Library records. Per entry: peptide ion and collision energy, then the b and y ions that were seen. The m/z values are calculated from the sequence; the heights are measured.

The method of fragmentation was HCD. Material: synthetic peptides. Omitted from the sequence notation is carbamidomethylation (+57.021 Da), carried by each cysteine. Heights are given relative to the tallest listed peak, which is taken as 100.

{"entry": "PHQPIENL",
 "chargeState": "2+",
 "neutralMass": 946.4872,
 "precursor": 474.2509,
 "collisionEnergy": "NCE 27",
 "peak_list": [[132.1019,33,"y1+"],[230.6188,4,"b4++"],[235.1190,84,"b2+"],[246.1448,45,"y2+"],[287.1608,12,"b5++"],[351.6821,21,"b6++"],[363.1775,100,"b3+"],[375.1874,8,"y3+"],[408.7036,20,"b7++"],[460.2303,8,"b4+"],[573.3143,56,"b5+"],[585.3243,10,"y5+"],[702.3569,63,"b6+"],[713.3828,2,"y6+"],[816.3999,41,"b7+"]]}

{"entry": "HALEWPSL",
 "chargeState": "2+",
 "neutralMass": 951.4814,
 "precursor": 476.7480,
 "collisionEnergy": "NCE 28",
 "peak_list": [[110.0706,9,"imm. H"],[132.1019,30,"y1+"],[209.1033,15,"b2+"],[219.1339,22,"y2+"],[316.1867,33,"y3+"],[319.1583,7,"b5++"],[322.1874,7,"b3+"],[367.6847,4,"b6++"],[411.2007,2,"b7++"],[451.2299,37,"b4+"],[637.3093,100,"b5+"],[821.3940,11,"b7+"]]}

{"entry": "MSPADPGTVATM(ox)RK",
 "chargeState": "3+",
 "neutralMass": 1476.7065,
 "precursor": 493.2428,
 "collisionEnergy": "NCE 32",
 "peak_list": [[147.1128,3,"y1+"],[219.0798,18,"b2+"],[276.1521,1,"y4++"],[311.6707,5,"y5++"],[361.2049,4,"y6++"],[411.7287,3,"y7++"],[440.2395,3,"y8++"],[450.2493,3,"y3+"],[488.7658,100,"y9++"],[546.2793,19,"y10++"],[551.2970,13,"y4+"],[581.7979,18,"y11++"],[622.3341,29,"y5+"],[630.3243,31,"y12++"],[673.8403,7,"y13++"],[721.4025,8,"y6+"],[822.4502,3,"y7+"],[879.4717,5,"y8+"],[976.5244,26,"y9+"],[1091.5514,3,"y10+"],[1162.5885,2,"y11+"]]}

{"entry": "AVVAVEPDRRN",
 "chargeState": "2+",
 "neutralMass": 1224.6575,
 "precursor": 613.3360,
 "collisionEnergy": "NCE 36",
 "peak_list": [[133.0608,16,"y1+"],[171.1128,100,"b2+"],[270.1812,95,"b3+"],[329.1750,31,"y5++"],[341.2183,77,"b4+"],[440.2867,20,"b5+"],[443.2305,12,"y7++"],[445.2630,57,"y3+"],[478.7491,14,"y8++"],[528.2833,33,"y9++"],[547.3093,14,"b10++"],[657.3427,20,"y5+"],[781.4091,14,"b8+"],[956.4908,21,"y8+"]]}

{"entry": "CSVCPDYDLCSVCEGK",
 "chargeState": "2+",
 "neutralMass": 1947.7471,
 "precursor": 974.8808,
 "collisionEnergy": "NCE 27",
 "peak_list": [[204.1343,3,"y2+"],[248.0699,12,"b2+"],[333.1768,2,"y3+"],[347.1384,30,"b3+"],[493.2075,21,"y4+"],[507.1690,26,"b4+"],[679.3079,9,"y6+"],[721.8000,17,"y12++"],[801.8153,41,"y13++"],[839.3386,11,"y7+"],[952.4227,10,"y8+"],[1067.4496,14,"y9+"],[1110.4231,3,"b9+"],[1230.5129,13,"y10+"],[1345.5399,3,"y11+"],[1442.5927,100,"y12+"],[1602.6233,20,"y13+"]]}

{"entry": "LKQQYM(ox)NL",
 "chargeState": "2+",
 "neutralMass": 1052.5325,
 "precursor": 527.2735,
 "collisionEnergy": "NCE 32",
 "peak_list": [[132.1019,83,"y1+"],[242.1863,100,"b2+"],[246.1448,85,"y2+"],[370.2449,83,"b3+"],[393.1802,54,"y3+"],[498.3035,33,"b4+"],[556.2436,27,"y4+"],[661.3668,52,"b5+"],[808.4022,54,"b6+"],[922.4451,54,"b7+"],[940.4557,50,"y7+"]]}

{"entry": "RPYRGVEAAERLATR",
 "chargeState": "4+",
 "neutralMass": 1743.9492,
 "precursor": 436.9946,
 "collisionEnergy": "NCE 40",
 "peak_list": [[175.1190,67,"y1+"],[230.6475,1,"y4++"],[254.1611,16,"b2+"],[276.1666,21,"y2+"],[287.1664,16,"b4++"],[308.6981,33,"y5++"],[315.6772,5,"b5++"],[334.1823,1,"b9+++"],[347.2037,63,"y3+"],[365.2114,8,"b6++"],[373.2194,5,"y6++"],[408.7379,17,"y7++"],[417.2245,23,"b3+"],[429.2302,21,"b11+++"],[429.7327,53,"b7++"],[443.5846,2,"y12+++"],[444.2565,70,"y8++"],[460.2878,62,"y4+"],[465.2512,29,"b8++"],[466.9249,2,"b12+++"],[490.6039,5,"b13+++"],[497.9391,12,"y13+++"],[500.7698,36,"b9++"],[508.7778,61,"y9++"],[524.2864,8,"b14+++"],[530.2900,100,"y14+++"],[558.3120,12,"y10++"],[565.2911,41,"b10++"],[586.8228,38,"y11++"],[729.4155,6,"b6+"],[1000.5323,2,"b9+"],[1016.5483,1,"y9+"]]}

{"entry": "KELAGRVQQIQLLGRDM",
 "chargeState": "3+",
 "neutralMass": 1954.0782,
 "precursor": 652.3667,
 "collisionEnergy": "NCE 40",
 "peak_list": [[150.0583,16,"y1+"],[258.1448,13,"b2+"],[265.0853,13,"y2+"],[328.1979,5,"b6++"],[371.2289,8,"b3+"],[441.7614,8,"b8++"],[442.2660,5,"b4+"],[478.2079,32,"y4+"],[505.7907,8,"b9++"],[562.3328,8,"b10++"],[591.2919,37,"y5+"],[626.3621,5,"b11++"],[655.3886,5,"b6+"],[704.3760,37,"y6+"],[757.4170,24,"y13++"],[792.9355,47,"y14++"],[832.4346,42,"y7+"],[849.4776,100,"y15++"],[913.9989,74,"y16++"],[945.5186,16,"y8+"],[1010.5742,8,"b9+"],[1073.5771,8,"y9+"],[1201.6357,13,"y10+"],[1300.7042,8,"y11+"]]}

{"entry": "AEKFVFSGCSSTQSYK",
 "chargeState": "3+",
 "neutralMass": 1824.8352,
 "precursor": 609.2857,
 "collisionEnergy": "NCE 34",
 "peak_list": [[147.1128,29,"y1+"],[199.1077,2,"y3++"],[201.0870,17,"b2+"],[310.1761,22,"y2+"],[329.1819,9,"b3+"],[397.2082,41,"y3+"],[405.2133,5,"b7++"],[433.7240,3,"b8++"],[476.2504,27,"b4+"],[480.7082,6,"y8++"],[525.2667,15,"y4+"],[575.3188,33,"b5+"],[626.3144,37,"y5+"],[713.3464,53,"y6+"],[722.3872,18,"b6+"],[800.3785,100,"y7+"],[809.4192,6,"b7+"],[813.3851,4,"y14++"],[866.4407,8,"b8+"],[960.4091,23,"y8+"],[1017.4306,23,"y9+"],[1026.4713,2,"b9+"],[1104.4626,16,"y10+"],[1251.5310,5,"y11+"]]}